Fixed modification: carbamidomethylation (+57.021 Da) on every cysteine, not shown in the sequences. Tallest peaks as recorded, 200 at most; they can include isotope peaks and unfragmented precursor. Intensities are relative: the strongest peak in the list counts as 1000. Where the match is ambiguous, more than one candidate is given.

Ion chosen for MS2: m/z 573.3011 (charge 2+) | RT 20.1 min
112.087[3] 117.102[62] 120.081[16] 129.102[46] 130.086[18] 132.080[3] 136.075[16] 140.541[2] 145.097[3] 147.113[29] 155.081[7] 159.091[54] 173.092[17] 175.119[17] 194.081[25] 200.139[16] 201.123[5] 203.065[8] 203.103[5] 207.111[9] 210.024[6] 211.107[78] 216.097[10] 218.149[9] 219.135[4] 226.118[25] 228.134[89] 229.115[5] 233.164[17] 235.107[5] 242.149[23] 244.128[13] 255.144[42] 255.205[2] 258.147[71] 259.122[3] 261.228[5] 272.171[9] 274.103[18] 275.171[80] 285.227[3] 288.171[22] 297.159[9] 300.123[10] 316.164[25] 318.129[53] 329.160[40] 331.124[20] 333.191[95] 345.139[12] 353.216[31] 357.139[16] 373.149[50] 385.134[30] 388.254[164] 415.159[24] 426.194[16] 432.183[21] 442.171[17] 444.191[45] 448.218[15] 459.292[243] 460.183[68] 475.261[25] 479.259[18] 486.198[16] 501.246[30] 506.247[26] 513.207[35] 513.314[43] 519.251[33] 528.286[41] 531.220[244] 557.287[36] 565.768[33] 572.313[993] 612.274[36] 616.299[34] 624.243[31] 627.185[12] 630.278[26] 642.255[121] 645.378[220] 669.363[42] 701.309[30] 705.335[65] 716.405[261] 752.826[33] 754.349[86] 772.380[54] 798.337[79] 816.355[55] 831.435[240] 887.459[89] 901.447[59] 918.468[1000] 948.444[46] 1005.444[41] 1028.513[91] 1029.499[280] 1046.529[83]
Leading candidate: VQSDAWALQK (99%)
PTMs: none
Molecular formula: C51H80N14O16
Theoretical neutral mass: 1144.5877 Da
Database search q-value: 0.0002
Residues whose order the peaks leave open: A5-W6
Marked peaks: y1 (147.113), y2 (275.171), y3 (388.254), y4 (459.292), y6 (716.405), y7 (831.435), y8 (918.468), y9 (1046.529), b2 (228.134), y1-H2O (129.102), y1-NH3 (130.086), y2-NH3 (258.147), y8-NH3 (901.447), y9-H2O (1028.513), y9-NH3 (1029.499), b2-NH3 (211.107), b3-H2O (297.159), a2 (200.139), internal SD (203.065), internal QS (216.097), internal LQ (242.149), internal SDA (274.103), internal AWA (329.160), internal QSD (331.124), internal DAW (373.149), internal DAWA (444.191), internal SDAW (460.183), W immonium (159.091)

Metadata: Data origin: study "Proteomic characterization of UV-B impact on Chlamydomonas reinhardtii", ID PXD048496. The origin of the sample is Chlamydomonas reinhardtii. Conditions of this sample: material: cells, membrane-enriched pellet; treatment: UV-B; time: 16 h; medium: High Salt Medium. Digestion enzyme: trypsin. Recorded on Q Exactive HF.